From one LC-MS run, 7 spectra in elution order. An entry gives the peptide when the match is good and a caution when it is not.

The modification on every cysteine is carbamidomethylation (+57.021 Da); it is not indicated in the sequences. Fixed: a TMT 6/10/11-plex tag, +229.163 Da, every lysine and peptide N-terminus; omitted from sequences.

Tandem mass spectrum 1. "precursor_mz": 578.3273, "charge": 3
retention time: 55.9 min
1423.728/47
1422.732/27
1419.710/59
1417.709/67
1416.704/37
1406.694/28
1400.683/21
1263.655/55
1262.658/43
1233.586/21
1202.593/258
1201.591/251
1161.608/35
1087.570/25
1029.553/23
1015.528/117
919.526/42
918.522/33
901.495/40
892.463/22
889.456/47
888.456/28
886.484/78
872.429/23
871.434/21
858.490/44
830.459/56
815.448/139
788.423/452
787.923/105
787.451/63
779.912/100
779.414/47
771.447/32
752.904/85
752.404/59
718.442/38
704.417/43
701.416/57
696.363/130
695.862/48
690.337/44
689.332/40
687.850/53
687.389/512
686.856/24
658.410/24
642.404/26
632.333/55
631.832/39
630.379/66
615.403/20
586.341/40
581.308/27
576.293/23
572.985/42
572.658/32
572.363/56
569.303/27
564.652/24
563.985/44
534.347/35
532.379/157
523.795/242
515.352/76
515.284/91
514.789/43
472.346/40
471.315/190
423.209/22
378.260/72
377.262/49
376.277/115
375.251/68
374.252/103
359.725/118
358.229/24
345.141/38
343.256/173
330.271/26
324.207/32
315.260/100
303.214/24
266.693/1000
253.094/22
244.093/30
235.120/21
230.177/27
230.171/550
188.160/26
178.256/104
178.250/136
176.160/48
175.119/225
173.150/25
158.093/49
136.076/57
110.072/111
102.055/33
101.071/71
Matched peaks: 175.119 -> y1 +R | 532.379 -> y2 +K | 266.693 -> y2++ | 324.207 -> y3++ +D | 718.442 -> y4 +A | 359.725 -> y4++ | 918.522 -> y6 +AE | 523.795 -> y7++ +Q | 1161.608 -> y8 +D | 581.308 -> y8++ | 1262.658 -> y9 +T | 631.832 -> y9++ | 695.862 -> y10++ +Q | 343.256 -> b1 +L | 471.315 -> b2 +Q | 572.363 -> b3 +T | 687.389 -> b4 +D | 815.448 -> b5 +Q | 886.484 -> b6 +A | 1015.528 -> b7 +E | 1201.591 -> b9 +AD | 158.093 -> y1-NH3 | 515.352 -> y2-NH3 | 630.379 -> y3-NH3 | 701.416 -> y4-NH3 | 830.459 -> y5-NH3 | 901.495 -> y6-NH3 | 1029.553 -> y7-NH3 | 514.789 -> y7-H2O++ | 515.284 -> y7-NH3++ | 686.856 -> y10-H2O++ | 315.260 -> a1 | 787.451 -> a5 | 858.490 -> a6 | 244.093 -> internal DQ | 345.141 -> internal QTD | 101.071 -> Imm-Q | 102.055 -> Imm-E | 230.171 -> whole tag | 632.333 -> y9++ iso1 | 1202.593 -> b9 iso1 | 1263.655 -> y9 iso1
ID: LQTDQAEADKR
Est. probability: 99%
Mods: only the fixed ones
Formula: C67[13C]8H127N19[15N]2O25
Calculated mass: 1731.9521 Da
Mass error: +4.6 ppm
Intensity explained: 63%

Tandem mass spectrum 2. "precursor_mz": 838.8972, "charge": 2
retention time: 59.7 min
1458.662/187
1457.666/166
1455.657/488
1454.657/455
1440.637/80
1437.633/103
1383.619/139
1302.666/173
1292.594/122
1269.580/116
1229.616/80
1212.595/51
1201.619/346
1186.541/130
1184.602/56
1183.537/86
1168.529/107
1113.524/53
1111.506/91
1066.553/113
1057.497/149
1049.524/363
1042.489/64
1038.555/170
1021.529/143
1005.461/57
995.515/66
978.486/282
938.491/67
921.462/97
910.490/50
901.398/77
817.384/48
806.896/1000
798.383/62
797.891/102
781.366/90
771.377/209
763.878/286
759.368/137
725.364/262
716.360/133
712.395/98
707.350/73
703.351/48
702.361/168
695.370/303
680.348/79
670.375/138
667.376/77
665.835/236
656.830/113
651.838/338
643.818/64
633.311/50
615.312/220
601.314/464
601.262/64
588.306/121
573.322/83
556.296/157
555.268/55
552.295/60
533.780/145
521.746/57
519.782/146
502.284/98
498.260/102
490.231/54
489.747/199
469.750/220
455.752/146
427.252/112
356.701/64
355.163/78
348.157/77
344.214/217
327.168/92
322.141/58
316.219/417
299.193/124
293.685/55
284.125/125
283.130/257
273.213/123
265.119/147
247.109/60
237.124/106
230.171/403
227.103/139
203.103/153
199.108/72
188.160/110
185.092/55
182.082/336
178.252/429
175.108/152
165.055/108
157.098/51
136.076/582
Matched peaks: 182.082 -> y1 +Y | 283.130 -> y2 +T | 901.398 -> y8 | 1057.497 -> y9 +R | 1186.541 -> y10 +E | 344.214 -> b1 +N | 265.119 -> y2-H2O | 1168.529 -> y10-H2O | 1269.580 -> y11-CH4SO | 427.252 -> b2-CH4SO | 556.296 -> b3-CH4SO | 712.395 -> b4-CH4SO | 759.368 -> b4-NH3 | 938.491 -> b6-CH4SO | 995.515 -> b7-CH4SO | 1042.489 -> b7-NH3 | 521.746 -> b7-NH3++ | 1066.553 -> b8-CH4SO | 1113.524 -> b8-NH3 | 1229.616 -> b9-CH4SO | 316.219 -> a1 | 806.896 -> p-CH4SO++ | 136.076 -> Imm-Y | 230.171 -> whole tag
ID: NM[Oxidation]ERPEGAYTTY
Est. probability: 70%

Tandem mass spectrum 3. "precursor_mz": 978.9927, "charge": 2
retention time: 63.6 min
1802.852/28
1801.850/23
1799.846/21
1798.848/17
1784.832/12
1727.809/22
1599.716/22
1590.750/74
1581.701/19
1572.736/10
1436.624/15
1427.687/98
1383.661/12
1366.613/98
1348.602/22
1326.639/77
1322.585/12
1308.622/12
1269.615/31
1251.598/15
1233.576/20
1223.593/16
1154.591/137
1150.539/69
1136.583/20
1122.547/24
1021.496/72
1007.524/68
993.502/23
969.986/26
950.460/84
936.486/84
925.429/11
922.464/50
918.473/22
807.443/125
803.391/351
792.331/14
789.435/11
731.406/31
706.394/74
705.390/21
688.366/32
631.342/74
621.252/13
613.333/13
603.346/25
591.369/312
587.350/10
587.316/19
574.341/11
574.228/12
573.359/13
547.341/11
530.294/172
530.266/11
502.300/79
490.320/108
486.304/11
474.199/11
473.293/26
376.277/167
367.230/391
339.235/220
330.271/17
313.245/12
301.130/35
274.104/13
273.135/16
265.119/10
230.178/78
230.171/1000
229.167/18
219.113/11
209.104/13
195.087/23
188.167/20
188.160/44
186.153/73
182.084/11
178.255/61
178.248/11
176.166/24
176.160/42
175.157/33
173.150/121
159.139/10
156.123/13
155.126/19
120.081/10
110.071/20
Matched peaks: 376.277 -> y1 +K | 490.320 -> y2 +N | 591.369 -> y3 +T | 706.394 -> y4 +D | 807.443 -> y5 +T | 936.486 -> y6 +E | 1007.524 -> y7 +A | 1154.591 -> y8 +F | 1269.615 -> y9 +D | 1326.639 -> y10 +G | 1427.687 -> y11 +T | 1590.750 -> y12 +Y | 367.230 -> b1 +H | 530.294 -> b2 +Y | 631.342 -> b3 +T | 688.366 -> b4 +G | 803.391 -> b5 +D | 950.460 -> b6 +F | 1021.496 -> b7 +A | 1150.539 -> b8 +E | 1251.598 -> b9 +T | 1366.613 -> b10 +D | 1581.701 -> b12 +TN | 473.293 -> y2-NH3 | 573.359 -> y3-H2O | 574.341 -> y3-NH3 | 789.435 -> y5-H2O | 918.473 -> y6-H2O | 1136.583 -> y8-H2O | 1308.622 -> y10-H2O | 1572.736 -> y12-H2O | 613.333 -> b3-H2O | 1233.576 -> b9-H2O | 1348.602 -> b10-H2O | 339.235 -> a1 | 502.300 -> a2 | 603.346 -> a3 | 922.464 -> a6 | 993.502 -> a7 | 1122.547 -> a8 | 1223.593 -> a9 | 969.986 -> p-H2O++ | 219.113 -> internal FA | 265.119 -> internal YT | 274.104 -> internal TGD | 110.071 -> Imm-H | 120.081 -> Imm-F | 230.171 -> whole tag
ID: HYTGDFAETDTNK
Est. probability: 99%
Mods: only the fixed ones
Formula: C80[13C]8H131N19[15N]2O29
Calculated mass: 1955.9631 Da
Mass error: +4.0 ppm
Intensity explained: 81%

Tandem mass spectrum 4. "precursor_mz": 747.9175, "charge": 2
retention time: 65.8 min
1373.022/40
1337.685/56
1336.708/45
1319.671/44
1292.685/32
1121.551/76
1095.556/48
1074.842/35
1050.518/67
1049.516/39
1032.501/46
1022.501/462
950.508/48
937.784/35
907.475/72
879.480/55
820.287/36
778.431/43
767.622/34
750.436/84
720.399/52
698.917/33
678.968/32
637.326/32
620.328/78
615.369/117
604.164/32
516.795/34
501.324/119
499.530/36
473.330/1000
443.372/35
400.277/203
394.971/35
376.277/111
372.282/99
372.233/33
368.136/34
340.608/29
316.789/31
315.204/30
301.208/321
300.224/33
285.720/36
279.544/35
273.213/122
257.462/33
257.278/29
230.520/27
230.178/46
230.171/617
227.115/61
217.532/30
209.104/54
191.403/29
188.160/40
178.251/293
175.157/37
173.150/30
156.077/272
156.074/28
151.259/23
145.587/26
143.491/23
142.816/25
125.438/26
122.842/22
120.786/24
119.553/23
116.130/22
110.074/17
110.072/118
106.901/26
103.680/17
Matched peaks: 376.277 -> y1 +K | 473.330 -> y2 +P | 1095.556 -> y7 | 301.208 -> b1 +A | 400.277 -> b2 +V | 501.324 -> b3 +T | 615.369 -> b4 +N | 778.431 -> b5 +Y | 907.475 -> b6 +Q[Deamidated] | 1022.501 -> b7 +D | 273.213 -> a1 | 372.282 -> a2 | 750.436 -> a5 | 879.480 -> a6 | 230.171 -> whole tag
ID: AVTNYQ[Deamidated]DPK
Est. probability: 99%
Mods: deamidation on Q6
Formula: C61[13C]8H109N13[15N]2O21
Calculated mass: 1493.8132 Da
Mass error: +4.9 ppm
Intensity explained: 56%

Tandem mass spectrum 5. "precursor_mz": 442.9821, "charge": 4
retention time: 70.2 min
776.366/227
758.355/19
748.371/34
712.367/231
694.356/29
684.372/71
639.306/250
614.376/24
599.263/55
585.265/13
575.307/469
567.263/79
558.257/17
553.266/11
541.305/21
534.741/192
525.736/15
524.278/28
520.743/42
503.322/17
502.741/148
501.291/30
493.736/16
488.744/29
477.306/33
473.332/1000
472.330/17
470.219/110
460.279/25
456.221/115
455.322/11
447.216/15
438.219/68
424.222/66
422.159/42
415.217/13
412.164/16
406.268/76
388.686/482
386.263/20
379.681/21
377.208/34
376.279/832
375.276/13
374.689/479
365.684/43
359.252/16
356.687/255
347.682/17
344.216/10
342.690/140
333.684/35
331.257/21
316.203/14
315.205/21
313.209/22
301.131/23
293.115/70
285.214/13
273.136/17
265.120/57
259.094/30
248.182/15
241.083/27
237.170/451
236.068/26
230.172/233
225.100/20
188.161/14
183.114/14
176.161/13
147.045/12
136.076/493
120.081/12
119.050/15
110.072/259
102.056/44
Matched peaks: 376.279 -> y1 +K | 473.332 -> y2 +P | 237.170 -> y2++ | 377.208 -> b1 +M[Oxidation] | 524.278 -> b2 +F | 639.306 -> b3 +D | 776.366 -> b4 +H | 388.686 -> b4++ | 470.219 -> b5++ +Y | 534.741 -> b6++ +E | 599.263 -> b7++ +E | 359.252 -> y1-NH3 | 455.322 -> y2-H2O | 460.279 -> b2-CH4SO | 575.307 -> b3-CH4SO | 712.367 -> b4-CH4SO | 758.355 -> b4-H2O | 379.681 -> b4-H2O++ | 525.736 -> b6-H2O++ | 748.371 -> a4 | 241.083 -> internal EE-H2O | 259.094 -> internal EE | 265.120 -> internal YE-CO | 273.136 -> internal HY-CO | 293.115 -> internal YE | 301.131 -> internal HY | 422.159 -> internal YEE | 102.056 -> Imm-E | 110.072 -> Imm-H | 120.081 -> Imm-F | 136.076 -> Imm-Y | 230.172 -> whole tag
ID: M[Oxidation]FDHYEEVPK
Est. probability: 99%
Mods: oxidation on M1
Formula: C75[13C]8H123N15[15N]2O23S
Calculated mass: 1767.8908 Da
Mass error: +4.8 ppm
Intensity explained: 73%

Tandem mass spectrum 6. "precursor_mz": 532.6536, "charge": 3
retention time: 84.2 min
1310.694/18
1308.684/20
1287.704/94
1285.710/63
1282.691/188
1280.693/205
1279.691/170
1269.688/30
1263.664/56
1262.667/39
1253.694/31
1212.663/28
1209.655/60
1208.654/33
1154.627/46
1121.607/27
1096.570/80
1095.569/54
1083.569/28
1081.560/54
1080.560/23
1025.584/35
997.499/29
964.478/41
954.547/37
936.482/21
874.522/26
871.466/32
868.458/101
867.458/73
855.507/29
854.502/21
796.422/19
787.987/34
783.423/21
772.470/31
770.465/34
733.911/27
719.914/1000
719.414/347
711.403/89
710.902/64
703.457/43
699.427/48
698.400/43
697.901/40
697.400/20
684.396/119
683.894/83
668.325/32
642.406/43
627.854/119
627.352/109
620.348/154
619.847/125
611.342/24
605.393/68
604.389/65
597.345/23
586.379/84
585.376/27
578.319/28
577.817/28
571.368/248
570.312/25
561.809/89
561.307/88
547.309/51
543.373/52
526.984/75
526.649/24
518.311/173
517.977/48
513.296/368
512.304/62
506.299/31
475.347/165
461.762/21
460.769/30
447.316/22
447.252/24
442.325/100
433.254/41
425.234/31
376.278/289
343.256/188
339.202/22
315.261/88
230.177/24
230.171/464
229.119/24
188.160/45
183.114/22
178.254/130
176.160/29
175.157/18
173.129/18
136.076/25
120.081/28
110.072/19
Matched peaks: nothing assigned
ID: unknown

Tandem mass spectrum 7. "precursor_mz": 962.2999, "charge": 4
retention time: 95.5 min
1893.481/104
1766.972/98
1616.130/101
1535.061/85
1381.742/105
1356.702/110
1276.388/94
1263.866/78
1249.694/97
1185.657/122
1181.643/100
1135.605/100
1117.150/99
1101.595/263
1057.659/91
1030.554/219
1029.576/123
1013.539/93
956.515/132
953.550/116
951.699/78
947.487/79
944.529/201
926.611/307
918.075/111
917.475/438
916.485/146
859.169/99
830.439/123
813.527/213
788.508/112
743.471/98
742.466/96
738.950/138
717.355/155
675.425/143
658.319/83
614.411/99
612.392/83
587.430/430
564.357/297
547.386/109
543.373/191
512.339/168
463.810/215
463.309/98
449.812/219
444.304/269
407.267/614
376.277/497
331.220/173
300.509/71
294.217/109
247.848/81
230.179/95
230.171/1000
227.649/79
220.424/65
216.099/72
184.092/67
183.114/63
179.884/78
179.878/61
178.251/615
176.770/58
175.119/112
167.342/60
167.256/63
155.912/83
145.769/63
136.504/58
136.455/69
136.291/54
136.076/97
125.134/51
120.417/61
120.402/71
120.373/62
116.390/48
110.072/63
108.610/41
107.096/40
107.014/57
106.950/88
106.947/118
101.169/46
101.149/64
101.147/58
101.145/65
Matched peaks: 175.119 -> y1 +R | 717.355 -> y6 | 830.439 -> y7 +I | 917.475 -> y8 +S | 1030.554 -> y9 +L | 1101.595 -> y10 +A | 1185.657 -> y21++ | 587.430 -> b1 +K | 294.217 -> b1++ | 813.527 -> b3 +PE | 407.267 -> b3++ | 926.611 -> b4 +L | 463.810 -> b4++ | 512.339 -> b5++ +P | 738.950 -> b9++ | 1013.539 -> y9-NH3 | 230.171 -> whole tag
ID: KPELPPLQDKPAISQGGETAALSIEQVQ[Deamidated]GR
Est. probability: 45%
Also possible: KPELPPLQDKPAISQGGETAALSIEQ[Deamidated]VQGR (confidence 35%)

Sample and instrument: The biological material was derived from Desulfitobacterium hafniense DCB-2. Experimental condition: strain: DCB-2; material: cells; extract: OFF-Gel peptide fraction; fraction: 02. Proteins were digested with trypsin. Fragmentation: HCD; instrument: Orbitrap Fusion Lumos.